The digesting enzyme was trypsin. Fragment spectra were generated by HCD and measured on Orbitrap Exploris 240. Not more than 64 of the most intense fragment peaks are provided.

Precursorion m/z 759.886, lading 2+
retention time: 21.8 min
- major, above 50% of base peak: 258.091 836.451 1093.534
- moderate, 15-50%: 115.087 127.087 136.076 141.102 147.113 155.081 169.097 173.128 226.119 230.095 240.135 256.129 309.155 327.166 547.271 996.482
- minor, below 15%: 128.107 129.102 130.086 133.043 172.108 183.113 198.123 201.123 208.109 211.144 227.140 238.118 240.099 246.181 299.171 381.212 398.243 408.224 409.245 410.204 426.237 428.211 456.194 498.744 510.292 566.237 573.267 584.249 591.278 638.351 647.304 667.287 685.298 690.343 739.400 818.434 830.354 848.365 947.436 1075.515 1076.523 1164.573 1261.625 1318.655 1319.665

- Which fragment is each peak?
  836.45 -> y7 | 1093.53 -> y9 | 258.09 -> int(PC[+57.0215]) | 155.08 -> int(GP) | 547.27 -> y9 2+ | 327.17 -> int(PTQ) | 230.10 -> int(PC[+57.0215]-CO) | 127.09 -> int(GP-CO) | 256.13 -> int(TGP) | 226.12 -> int(GPA) | 169.10 -> int(PA) | 147.11 -> y1 | 996.48 -> y8 | 136.08 -> imm(Y) | 173.13 -> a2 | 141.10 -> int(PA-CO) | 240.14 -> b3-H2O | 309.16 -> int(PTQ-H2O) | 1164.57 -> y10 | 510.29 -> y4 | 584.25 -> int(PC[+57.0215]PTQ) | 246.18 -> y2 | 591.28 -> int(PTQTY) | 428.21 -> int(PTQT) | 690.34 -> int(PTQTYV) | 201.12 -> b2 | 183.11 -> b2-H2O | 130.09 -> y1-NH3 | 129.10 -> y1-H2O | 685.30 -> int(PC[+57.0215]PTQT) | 1319.67 -> y12 isotope | 238.12 -> int(TGP-H2O) | 409.25 -> y3 | 426.24 -> b5 | 1318.66 -> y12 | 498.74 -> y8 2+ | 133.04 -> imm(C(cam)) | 1076.52 -> y9-H2O isotope | 456.19 -> int(PC[+57.0215]PT) | 408.22 -> b5-H2O | 638.35 -> y5 | 1075.52 -> y9-H2O | 818.43 -> y7-H2O | 739.40 -> y6 | 1261.63 -> y11

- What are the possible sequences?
  VTGPAPC[+57.0215]PTQTYVK - 0.99

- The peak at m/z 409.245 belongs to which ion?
  The ion y3 gives the peak at m/z 409.245; it corresponds to the last 3 residues (YVK), charge 1+.

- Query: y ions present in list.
  y1, y2, y3, y4, y5, y6, y7, y8, y9, y10, y11 and y12.

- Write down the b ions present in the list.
  b2 and b5.